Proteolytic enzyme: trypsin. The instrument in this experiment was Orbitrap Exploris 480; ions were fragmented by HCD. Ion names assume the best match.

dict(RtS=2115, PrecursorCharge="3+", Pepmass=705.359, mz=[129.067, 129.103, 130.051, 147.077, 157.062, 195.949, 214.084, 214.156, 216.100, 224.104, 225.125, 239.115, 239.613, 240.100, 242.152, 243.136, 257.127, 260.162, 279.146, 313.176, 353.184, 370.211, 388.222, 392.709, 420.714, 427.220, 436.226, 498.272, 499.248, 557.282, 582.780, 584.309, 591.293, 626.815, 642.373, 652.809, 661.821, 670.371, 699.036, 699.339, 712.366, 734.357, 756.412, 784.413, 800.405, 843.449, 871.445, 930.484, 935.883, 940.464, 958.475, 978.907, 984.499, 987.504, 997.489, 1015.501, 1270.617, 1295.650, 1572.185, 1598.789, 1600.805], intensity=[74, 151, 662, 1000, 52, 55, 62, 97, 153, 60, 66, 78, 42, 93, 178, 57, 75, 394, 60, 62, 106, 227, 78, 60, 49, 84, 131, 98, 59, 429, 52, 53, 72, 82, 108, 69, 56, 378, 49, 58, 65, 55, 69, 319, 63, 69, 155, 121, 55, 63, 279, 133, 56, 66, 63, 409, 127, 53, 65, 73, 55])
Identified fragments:
m/z 147.077: y1 +Q
m/z 260.162: y2 +L
m/z 388.222: y3 +Q
m/z 557.282: b6
m/z 279.146: b6^2
m/z 670.371: b7 +L
m/z 784.413: b8 +N
m/z 392.709: b8^2
m/z 871.445: b9 +S
m/z 436.226: b9^2
m/z 958.475: b10 +S
m/z 1015.501: b11 +G
m/z 1270.617: b14 +PSA
m/z 1598.789: b17 +SQL
m/z 984.499: b20^2 +QQL
m/z 129.067: y1-H2O
m/z 130.051: y1-NH3
m/z 242.152: y2-H2O
m/z 243.136: y2-NH3
m/z 370.211: y3-H2O
m/z 498.272: y4-H2O
m/z 427.220: b9-H2O^2
m/z 940.464: b10-H2O
m/z 997.489: b11-H2O
m/z 591.293: b13-H2O^2
m/z 626.815: b14-H2O^2
m/z 734.357: b16-H2O^2
m/z 642.373: a7
m/z 756.412: a8
m/z 843.449: a9
m/z 930.484: a10
m/z 987.504: a11
m/z 216.100: int(SQ)
m/z 257.127: int(QQ)
m/z 584.309: int(PSASQL)
First choice: RSAGGQLNSSGPSASQLQQLQ
How sure: 0.99
Competing matches: none
Formula: C85H144N30O33
Calculated mass: 2113.0512 Da
Explained intensity: 78%
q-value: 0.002
Measured neutral mass: 2113.055 Da
Stretches of unproven order: R1-Q6, P12-A14, S15-L17